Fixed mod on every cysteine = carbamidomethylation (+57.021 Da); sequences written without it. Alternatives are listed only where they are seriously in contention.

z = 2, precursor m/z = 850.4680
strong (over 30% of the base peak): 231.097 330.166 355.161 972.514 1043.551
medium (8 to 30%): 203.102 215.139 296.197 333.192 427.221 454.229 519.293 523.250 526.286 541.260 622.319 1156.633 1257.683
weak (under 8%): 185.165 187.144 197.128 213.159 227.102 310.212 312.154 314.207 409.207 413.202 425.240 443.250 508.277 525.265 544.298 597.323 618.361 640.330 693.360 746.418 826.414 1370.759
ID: TEVITLAPEQVSVWK
Confidence: 0.99
Modified residues: none; Elemental formula: C78H126N18O24; Calculated monoisotopic mass: 1698.9192 Da; Backbone bonds with an ion: 10 of 14; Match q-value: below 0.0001; Neutral mass: 1698.921 Da; Residues the ladder does not order: T1-E2, P8-E9, S12-V13, W14-K15
Fragment ions:
| m/z | ion |
|---|---|
| 185.165 | int VI-CO |
| 187.144 | int IT-CO |
| 197.128 | int IT-H2O |
| 203.102 | a2 |
| 213.159 | int VI |
| 215.139 | int IT |
| 227.102 | int PE |
| 231.097 | b2 |
| 296.197 | int VIT-H2O |
| 312.154 | b3-H2O |
| 314.207 | int VIT |
| 330.166 | b3 |
| 333.192 | y2 |
| 355.161 | int PEQ |
| 425.240 | b4-H2O |
| 443.250 | b4 |
| 454.229 | int PEQV |
| 519.293 | y4 |
| 526.286 | b5-H2O |
| 541.260 | int PEQVS |
| 544.298 | b5 |
| 618.361 | y5 |
| 640.330 | int PEQVSV |
| 746.418 | y6 |
| 972.514 | y8 |
| 1043.551 | y9 |
| 1156.633 | y10 |
| 1257.683 | y11 |
| 1370.759 | y12 |

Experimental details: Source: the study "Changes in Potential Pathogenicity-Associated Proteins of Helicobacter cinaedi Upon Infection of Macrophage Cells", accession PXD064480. Derived from Helicobacter cinaedi CCUG 18818 = ATCC BAA-847. Sample conditions: strain: ATCC BAA-847. Proteins were subjected to digestion with trypsin. The measurements were made on Q Exactive HF.